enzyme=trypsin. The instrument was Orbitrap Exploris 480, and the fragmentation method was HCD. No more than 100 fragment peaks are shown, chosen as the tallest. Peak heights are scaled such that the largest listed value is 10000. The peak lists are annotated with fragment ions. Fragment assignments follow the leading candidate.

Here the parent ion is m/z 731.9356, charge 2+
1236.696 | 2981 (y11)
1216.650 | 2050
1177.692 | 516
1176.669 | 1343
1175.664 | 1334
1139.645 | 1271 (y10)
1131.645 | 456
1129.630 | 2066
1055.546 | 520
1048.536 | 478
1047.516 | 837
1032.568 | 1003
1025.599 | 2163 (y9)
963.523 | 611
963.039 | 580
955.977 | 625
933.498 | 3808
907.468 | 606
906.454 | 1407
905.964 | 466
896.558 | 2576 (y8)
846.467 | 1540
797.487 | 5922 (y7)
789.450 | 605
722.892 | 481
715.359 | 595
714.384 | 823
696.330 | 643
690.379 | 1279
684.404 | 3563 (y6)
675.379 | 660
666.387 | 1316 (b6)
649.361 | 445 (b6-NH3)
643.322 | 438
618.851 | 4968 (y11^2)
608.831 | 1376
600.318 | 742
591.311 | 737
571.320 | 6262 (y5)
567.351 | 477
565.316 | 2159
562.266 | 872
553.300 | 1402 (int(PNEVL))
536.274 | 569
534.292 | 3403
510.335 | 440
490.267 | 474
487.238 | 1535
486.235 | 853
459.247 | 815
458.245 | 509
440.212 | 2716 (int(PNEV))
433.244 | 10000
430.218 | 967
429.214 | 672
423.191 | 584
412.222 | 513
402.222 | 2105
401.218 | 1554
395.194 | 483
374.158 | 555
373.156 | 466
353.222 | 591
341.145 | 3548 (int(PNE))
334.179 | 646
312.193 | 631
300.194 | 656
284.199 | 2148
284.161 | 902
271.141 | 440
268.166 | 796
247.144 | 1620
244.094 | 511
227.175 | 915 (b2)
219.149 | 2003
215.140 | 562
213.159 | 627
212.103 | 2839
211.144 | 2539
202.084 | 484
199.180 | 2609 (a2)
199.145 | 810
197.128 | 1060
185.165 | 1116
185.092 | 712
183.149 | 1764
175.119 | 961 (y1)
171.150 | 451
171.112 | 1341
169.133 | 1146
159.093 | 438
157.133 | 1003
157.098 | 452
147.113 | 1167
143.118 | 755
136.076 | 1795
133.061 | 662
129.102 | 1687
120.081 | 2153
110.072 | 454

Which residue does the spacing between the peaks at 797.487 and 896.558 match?
Subtraction gives 99.071, which matches the residue mass of valine (V) (99.068).

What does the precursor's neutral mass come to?
Neutral mass = 2 × (m/z − 1.00728) = 1461.857 Da.

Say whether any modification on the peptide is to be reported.
None.

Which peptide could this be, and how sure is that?
  IIPNEVLLPEVAR	high, 99%
Further peaks fit a co-eluting peptide: FVSPVSGVVTSVER, charge 2, m/z 731.90; its peaks: 247.14 -> b2, 334.18 -> b3, 591.31 -> y5, 690.38 -> y6, 789.45 -> y7, 846.47 -> y8, 933.50 -> y9, 1032.57 -> y10, 1129.63 -> y11, 1216.65 -> y12